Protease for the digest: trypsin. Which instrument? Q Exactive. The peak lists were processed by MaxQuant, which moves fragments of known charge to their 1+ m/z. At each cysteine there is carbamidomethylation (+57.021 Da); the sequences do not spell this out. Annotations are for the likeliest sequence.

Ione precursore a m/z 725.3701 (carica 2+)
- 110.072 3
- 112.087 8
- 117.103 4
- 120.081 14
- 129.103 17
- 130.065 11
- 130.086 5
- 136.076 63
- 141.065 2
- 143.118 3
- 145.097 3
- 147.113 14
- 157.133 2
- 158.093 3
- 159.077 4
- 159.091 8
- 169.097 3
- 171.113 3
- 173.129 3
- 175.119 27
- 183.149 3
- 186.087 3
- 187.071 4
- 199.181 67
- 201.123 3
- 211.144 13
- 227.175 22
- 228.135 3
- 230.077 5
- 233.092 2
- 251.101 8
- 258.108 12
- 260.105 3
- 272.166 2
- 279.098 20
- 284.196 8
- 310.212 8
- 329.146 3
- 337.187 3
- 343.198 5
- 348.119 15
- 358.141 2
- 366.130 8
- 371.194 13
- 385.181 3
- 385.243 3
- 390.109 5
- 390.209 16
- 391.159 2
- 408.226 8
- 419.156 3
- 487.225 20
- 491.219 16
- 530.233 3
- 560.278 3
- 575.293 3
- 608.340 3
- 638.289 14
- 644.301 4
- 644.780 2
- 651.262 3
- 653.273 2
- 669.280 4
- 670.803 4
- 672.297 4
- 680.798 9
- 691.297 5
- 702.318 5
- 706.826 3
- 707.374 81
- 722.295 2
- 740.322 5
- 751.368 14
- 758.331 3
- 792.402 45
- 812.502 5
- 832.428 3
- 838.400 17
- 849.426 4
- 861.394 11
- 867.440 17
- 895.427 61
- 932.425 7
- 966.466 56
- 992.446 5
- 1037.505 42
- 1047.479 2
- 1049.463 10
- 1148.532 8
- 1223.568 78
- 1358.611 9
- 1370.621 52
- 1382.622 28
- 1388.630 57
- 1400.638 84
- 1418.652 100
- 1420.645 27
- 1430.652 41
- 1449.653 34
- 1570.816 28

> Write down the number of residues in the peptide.
Peptide length = 15 residues.

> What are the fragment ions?
R-17 immonium: 112.087
F immonium: 120.081
y(1)-17: 158.093
y(1): 175.119
a(2): 199.181
b(2): 227.175
internal GEA: 258.108
b(3): 284.196
internal GEAA: 329.146
internal IGEA: 371.194
y(5): 491.219
y(6): 638.289
y(7): 751.368
y(8): 838.400
y(9): 895.427
y(10): 966.466
y(11): 1037.505
y(12)-18: 1148.532
y(13): 1223.568

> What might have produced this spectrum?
{"LIGEAAGSLFGGSDR": "99%"}

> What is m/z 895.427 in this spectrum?
At m/z 895.427: y(9), corresponding to the last 9 residues (GSLFGGSDR), charge 1+.